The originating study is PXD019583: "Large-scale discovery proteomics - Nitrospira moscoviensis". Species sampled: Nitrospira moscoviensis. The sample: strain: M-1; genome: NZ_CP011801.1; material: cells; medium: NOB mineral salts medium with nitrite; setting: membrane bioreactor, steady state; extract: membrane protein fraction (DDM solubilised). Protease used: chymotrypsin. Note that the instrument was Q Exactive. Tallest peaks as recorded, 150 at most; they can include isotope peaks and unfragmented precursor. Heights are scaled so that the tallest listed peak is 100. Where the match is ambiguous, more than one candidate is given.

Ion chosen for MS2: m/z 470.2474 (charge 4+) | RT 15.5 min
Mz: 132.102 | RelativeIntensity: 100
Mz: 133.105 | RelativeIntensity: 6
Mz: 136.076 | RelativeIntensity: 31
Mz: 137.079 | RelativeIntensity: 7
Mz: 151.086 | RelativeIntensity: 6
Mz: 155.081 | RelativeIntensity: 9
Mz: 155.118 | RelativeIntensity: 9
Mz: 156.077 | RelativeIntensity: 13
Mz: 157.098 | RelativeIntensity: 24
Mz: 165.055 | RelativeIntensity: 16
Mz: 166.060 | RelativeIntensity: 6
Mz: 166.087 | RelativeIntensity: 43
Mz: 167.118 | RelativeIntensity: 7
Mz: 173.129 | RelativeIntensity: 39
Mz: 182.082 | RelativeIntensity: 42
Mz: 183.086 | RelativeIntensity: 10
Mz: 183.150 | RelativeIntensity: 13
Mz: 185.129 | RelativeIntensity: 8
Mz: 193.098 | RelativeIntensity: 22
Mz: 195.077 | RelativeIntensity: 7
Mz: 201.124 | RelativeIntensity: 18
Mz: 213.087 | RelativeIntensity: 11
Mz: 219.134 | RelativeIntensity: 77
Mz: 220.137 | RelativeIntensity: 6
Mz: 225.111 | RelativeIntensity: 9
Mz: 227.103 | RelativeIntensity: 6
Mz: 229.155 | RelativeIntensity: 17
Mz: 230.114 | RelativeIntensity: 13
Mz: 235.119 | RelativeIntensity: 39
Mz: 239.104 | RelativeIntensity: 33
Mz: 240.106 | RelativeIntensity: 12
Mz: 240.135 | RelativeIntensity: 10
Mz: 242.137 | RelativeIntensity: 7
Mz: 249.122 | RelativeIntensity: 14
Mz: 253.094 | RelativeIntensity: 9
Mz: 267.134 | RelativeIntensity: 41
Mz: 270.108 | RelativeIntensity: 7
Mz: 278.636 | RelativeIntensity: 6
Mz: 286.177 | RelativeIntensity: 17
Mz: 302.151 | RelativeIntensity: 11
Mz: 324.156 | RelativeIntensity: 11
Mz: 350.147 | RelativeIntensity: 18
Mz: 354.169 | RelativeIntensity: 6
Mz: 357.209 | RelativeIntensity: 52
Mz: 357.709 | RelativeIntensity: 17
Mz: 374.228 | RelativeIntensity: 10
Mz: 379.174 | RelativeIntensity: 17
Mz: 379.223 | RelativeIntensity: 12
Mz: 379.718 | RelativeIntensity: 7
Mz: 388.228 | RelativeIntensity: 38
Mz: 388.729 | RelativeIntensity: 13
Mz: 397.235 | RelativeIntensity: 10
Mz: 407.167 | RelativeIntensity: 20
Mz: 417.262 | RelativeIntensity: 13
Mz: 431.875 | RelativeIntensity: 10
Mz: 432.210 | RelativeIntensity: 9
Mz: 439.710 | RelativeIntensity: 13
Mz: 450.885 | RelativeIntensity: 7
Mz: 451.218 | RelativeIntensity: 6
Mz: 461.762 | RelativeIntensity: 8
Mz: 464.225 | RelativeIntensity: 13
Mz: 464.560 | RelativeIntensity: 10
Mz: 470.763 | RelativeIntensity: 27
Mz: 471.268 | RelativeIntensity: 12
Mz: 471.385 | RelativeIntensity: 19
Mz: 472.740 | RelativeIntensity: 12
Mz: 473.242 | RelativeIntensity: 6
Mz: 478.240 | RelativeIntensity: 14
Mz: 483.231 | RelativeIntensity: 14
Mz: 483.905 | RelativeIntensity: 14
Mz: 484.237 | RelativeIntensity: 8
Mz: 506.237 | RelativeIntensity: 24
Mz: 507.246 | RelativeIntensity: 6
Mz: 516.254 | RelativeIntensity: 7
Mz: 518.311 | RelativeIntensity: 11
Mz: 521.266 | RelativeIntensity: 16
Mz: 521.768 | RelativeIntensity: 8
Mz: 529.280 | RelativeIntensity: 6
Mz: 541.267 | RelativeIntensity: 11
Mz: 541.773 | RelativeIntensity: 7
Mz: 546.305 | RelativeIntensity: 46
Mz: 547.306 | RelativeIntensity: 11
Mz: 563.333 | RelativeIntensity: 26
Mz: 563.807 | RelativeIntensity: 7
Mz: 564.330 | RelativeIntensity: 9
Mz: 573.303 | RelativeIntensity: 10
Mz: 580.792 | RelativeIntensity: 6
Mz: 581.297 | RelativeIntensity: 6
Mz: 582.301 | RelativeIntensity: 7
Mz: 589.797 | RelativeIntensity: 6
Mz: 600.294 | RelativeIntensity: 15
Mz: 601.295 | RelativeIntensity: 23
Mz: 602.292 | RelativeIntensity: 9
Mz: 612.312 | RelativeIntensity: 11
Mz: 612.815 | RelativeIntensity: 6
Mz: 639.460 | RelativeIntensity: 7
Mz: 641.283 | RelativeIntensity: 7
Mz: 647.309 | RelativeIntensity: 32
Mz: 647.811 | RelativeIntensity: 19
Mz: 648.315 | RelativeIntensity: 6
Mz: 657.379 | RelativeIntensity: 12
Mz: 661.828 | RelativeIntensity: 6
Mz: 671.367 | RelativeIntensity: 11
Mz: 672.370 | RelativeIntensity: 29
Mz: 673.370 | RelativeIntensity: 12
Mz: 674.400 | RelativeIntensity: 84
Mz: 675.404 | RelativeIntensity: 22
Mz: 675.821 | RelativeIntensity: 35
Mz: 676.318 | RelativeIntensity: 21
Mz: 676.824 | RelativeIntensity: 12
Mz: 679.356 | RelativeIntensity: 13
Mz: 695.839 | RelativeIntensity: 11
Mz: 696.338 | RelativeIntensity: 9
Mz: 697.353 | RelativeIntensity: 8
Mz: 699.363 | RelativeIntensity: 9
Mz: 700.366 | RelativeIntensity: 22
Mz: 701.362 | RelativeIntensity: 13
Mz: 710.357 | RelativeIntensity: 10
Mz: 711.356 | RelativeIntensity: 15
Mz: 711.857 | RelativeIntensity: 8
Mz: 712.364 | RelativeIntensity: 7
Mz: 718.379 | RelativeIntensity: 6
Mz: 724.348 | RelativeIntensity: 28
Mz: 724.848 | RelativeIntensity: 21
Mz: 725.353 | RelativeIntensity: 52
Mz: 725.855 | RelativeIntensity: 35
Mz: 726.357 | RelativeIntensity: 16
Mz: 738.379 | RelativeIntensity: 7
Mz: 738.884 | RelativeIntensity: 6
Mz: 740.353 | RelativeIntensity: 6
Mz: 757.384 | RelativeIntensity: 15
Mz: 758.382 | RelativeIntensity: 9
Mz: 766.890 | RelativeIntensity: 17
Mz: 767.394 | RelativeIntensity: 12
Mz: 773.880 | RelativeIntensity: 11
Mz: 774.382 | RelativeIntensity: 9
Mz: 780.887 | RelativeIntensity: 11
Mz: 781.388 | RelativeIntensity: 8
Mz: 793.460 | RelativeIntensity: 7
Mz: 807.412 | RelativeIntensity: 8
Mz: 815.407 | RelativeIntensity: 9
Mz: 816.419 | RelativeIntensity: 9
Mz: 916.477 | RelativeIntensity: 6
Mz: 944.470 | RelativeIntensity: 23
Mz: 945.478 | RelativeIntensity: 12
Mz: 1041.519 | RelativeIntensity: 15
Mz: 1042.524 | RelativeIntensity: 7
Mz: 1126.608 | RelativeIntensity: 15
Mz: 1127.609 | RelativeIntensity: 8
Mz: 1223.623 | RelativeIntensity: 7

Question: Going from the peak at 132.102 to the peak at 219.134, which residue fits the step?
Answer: gap=87.032; residue=serine (S); residue mass=87.032

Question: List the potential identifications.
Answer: VGPDHPHQAQRPEPISL [99%]

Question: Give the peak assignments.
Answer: y1 = 132.10; y1 iso1 = 133.11; b2 = 157.10; y2-H2O = 201.12; y2 = 219.13; y2 iso1 = 220.14; int. GPD = 270.11; b6 2+ = 302.15; int. PEP = 324.16; int. PDH = 350.15; y7-H2O 2+ = 397.24; int. GPDH = 407.17; a5 = 478.24; b13 3+ = 483.91; b13 3+ iso1 = 484.24; b5 = 506.24; b5 iso1 = 507.25; b14 3+ = 516.25; b11 2+ = 612.31; b11 2+ iso1 = 612.82; int. PHQAQR = 718.38; b13 2+ = 725.35; b13 2+ iso1 = 725.86; b13 2+ iso2 = 726.36; b7 = 740.35; b14 2+ = 773.88; b14 2+ iso1 = 774.38; y7-H2O = 793.46

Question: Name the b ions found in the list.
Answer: b2, b5, b6, b7, b11, b13 and b14.

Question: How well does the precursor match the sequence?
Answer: The theoretical value, m/z 470.2459, yields a relative error of +3.2 ppm.

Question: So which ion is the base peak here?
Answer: At m/z 132.102: y1, corresponding to the last residue (L), charge 1+.

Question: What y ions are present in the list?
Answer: y1 and y2.